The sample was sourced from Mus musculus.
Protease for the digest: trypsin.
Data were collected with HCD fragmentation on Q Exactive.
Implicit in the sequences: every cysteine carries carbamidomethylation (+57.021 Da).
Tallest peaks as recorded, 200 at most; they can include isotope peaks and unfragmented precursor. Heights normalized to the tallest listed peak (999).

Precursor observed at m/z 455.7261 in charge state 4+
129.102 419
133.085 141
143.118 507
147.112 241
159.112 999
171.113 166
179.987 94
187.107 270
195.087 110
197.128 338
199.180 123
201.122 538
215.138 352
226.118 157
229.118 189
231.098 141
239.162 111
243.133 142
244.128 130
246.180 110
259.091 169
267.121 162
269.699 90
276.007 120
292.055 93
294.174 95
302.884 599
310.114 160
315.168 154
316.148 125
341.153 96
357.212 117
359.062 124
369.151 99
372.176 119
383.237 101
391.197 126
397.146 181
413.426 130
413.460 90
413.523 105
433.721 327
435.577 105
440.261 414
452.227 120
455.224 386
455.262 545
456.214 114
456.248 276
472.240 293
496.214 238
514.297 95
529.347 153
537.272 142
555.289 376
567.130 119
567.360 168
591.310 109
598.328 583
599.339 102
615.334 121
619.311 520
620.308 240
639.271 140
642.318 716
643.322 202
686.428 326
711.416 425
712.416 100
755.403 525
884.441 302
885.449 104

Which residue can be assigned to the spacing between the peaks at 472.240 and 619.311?
The interval measures 147.071 and matches phenylalanine (F), residue mass 147.068.

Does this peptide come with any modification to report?
No modifications to list.

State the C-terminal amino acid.
Lysine, written K.

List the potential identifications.
DLKDFMSVELSDGHVK - 0.99

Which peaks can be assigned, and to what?
- y1, 147.11
- y2, 246.18
- y3, 383.24
- y4, 440.26
- y5, 555.29
- y6, 642.32
- y7, 755.40
- y8, 884.44
- b2, 229.12
- b3, 357.21
- b4, 472.24
- b5, 619.31
- y1-H2O, 129.10
- y5-H2O, 537.27
- y8-H2O++, 433.72
- a2, 201.12
- a5, 591.31
- int(DGH), 310.11
- int(SVE), 316.15
- int(KDF), 391.20
- int(SDGH), 397.15
- b5 iso1, 620.31
- y6 iso1, 643.32
- y8 iso1, 885.45

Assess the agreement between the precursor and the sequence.
Calc. m/z 455.7278, error -3.8 ppm.

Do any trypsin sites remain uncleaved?
1 found, after K3.

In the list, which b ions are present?
b2, b3, b4 and b5.